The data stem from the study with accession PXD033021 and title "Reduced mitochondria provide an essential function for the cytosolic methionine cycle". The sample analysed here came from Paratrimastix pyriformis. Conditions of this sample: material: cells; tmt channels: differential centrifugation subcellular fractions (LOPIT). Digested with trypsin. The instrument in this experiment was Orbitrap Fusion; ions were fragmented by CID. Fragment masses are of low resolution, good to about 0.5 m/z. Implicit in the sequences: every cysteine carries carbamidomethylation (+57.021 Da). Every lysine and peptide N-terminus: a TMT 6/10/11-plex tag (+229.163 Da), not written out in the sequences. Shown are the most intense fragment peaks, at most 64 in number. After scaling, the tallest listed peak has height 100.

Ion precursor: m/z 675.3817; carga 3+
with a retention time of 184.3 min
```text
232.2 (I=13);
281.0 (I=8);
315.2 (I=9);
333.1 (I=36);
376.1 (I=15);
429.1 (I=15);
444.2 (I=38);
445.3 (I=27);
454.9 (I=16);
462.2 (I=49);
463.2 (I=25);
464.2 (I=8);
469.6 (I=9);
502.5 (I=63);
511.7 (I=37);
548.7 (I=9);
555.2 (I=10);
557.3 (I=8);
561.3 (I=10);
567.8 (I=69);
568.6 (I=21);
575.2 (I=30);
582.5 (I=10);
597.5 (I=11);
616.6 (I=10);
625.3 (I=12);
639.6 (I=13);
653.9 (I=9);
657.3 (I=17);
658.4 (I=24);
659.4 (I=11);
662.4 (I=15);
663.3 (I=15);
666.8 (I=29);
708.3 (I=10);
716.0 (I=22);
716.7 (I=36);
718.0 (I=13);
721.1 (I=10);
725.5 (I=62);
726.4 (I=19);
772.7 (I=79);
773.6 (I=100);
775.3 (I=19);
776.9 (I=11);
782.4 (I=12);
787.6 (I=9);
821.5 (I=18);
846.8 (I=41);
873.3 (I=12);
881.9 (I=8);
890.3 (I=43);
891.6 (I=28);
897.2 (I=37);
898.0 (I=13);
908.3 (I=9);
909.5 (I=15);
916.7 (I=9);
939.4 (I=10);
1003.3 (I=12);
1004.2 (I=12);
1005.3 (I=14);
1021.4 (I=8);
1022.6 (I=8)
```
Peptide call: SFPFLSLLDVTLETGR [high, 99%]
Modifications: only the fixed ones; Elemental formula: C91[13C]4H151N20[15N]O27; Monoisotopic mass: 2023.1193 Da; Mass error: +2.0 ppm; Intensity explained: 40%; Backbone bonds with an ion: 11 of 15; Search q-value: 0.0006; Protein: RluA family pseudouridine synthase (PAPYR_5089, A0ABQ8UJQ1); Protein positions: 429-444; Protein's organism: Paratrimastix pyriformis; Neutral mass: 2023.123 Da
Fragment matches:
```text
232.2 (I=13) <unknown>;
281.0 (I=8) <unknown>;
315.2 (I=9) <unknown>;
333.1 (I=36) <y3+>;
376.1 (I=15) <unknown>;
429.1 (I=15) <unknown>;
444.2 (I=38) <y4-H2O+>;
445.3 (I=27) <unknown>;
454.9 (I=16) <unknown>;
462.2 (I=49) <y4+>;
463.2 (I=25) <unknown>;
464.2 (I=8) <unknown>;
469.6 (I=9) <unknown>;
502.5 (I=63) <y9++>;
511.7 (I=37) <unknown>;
548.7 (I=9) <unknown>;
555.2 (I=10) <unknown>;
557.3 (I=8) <y5-H2O+>;
561.3 (I=10) <b3+>;
567.8 (I=69) <b8++>;
568.6 (I=21) <unknown>;
575.2 (I=30) <y5+>;
582.5 (I=10) <unknown>;
597.5 (I=11) <unknown>;
616.6 (I=10) <unknown>;
625.3 (I=12) <b9++>;
639.6 (I=13) <unknown>;
653.9 (I=9) <unknown>;
657.3 (I=17) <unknown>;
658.4 (I=24) <unknown>;
659.4 (I=11) <unknown>;
662.4 (I=15) <unknown>;
663.3 (I=15) <unknown>;
666.8 (I=29) <unknown>;
708.3 (I=10) <b4+>;
716.0 (I=22) <unknown>;
716.7 (I=36) <unknown>;
718.0 (I=13) <unknown>;
721.1 (I=10) <unknown>;
725.5 (I=62) <b11++>;
726.4 (I=19) <unknown>;
772.7 (I=79) <unknown>;
773.6 (I=100) <unknown>;
775.3 (I=19) <y7+>;
776.9 (I=11) <unknown>;
782.4 (I=12) <b12++>;
787.6 (I=9) <unknown>;
821.5 (I=18) <b5+>;
846.8 (I=41) <b13++>;
873.3 (I=12) <unknown>;
881.9 (I=8) <unknown>;
890.3 (I=43) <y8+>;
891.6 (I=28) <unknown>;
897.2 (I=37) <b14++>;
898.0 (I=13) <unknown>;
908.3 (I=9) <b6+>;
909.5 (I=15) <unknown>;
916.7 (I=9) <unknown>;
939.4 (I=10) <unknown>;
1003.3 (I=12) <unknown>;
1004.2 (I=12) <unknown>;
1005.3 (I=14) <unknown>;
1021.4 (I=8) <unknown>;
1022.6 (I=8) <unknown>
```